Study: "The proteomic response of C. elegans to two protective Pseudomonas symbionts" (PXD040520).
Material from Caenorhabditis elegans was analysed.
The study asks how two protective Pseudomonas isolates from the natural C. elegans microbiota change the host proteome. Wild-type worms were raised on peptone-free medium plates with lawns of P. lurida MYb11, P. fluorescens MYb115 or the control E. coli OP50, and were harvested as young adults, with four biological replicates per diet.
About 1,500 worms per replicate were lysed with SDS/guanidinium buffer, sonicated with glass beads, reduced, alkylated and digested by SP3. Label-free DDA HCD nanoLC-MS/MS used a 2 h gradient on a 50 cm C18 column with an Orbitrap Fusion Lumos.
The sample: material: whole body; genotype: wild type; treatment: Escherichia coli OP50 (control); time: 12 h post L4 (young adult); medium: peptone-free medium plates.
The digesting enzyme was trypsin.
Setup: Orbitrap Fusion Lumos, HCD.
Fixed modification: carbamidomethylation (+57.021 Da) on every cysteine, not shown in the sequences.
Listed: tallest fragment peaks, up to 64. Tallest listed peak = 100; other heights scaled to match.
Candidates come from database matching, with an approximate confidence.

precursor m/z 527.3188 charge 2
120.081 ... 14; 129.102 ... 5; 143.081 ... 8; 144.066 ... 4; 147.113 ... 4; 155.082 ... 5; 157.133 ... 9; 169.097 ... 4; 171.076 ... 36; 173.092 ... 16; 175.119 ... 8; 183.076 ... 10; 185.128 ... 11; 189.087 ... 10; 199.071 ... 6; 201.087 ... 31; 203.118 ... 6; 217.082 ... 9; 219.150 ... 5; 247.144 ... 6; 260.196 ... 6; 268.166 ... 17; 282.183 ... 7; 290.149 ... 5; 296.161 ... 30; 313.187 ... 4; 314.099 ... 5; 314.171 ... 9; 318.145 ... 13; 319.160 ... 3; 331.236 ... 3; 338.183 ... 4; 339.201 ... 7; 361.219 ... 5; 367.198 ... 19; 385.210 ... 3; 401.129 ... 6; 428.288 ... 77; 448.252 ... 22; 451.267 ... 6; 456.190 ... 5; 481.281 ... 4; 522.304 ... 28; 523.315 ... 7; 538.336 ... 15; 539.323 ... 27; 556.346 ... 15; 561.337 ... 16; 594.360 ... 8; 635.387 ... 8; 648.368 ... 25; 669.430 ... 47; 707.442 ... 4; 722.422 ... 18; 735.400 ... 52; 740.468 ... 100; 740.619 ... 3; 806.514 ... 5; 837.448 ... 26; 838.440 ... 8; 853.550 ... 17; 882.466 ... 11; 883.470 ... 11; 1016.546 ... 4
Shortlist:
1. EAIALQPALK	99%
PTMs: none
Elemental formula: C48H84N12O14
Error: +0.0 ppm
Backbone bonds with an ion: 8 of 9
Precursor neutral mass: 1052.623 Da
Stretches of unproven order: E1-A2
Marked peaks: 740.468 is y7, 428.288 is y4, 669.430 is y6, 201.087 is b2, 296.161 is b3-H2O, 539.323 is y5-NH3, 367.198 is b4-H2O, 853.550 is y8, 173.092 is a2, 556.346 is y5, 185.128 is internal AI, 183.076 is b2-H2O, 157.133 is internal AI-CO, 314.171 is b3, 282.183 is internal PAL, 339.201 is internal LQP, 260.196 is y2, 129.102 is y1-H2O, 147.113 is y1, 169.097 is internal PA, 313.187 is internal ALQ, 331.236 is y3, 385.210 is b4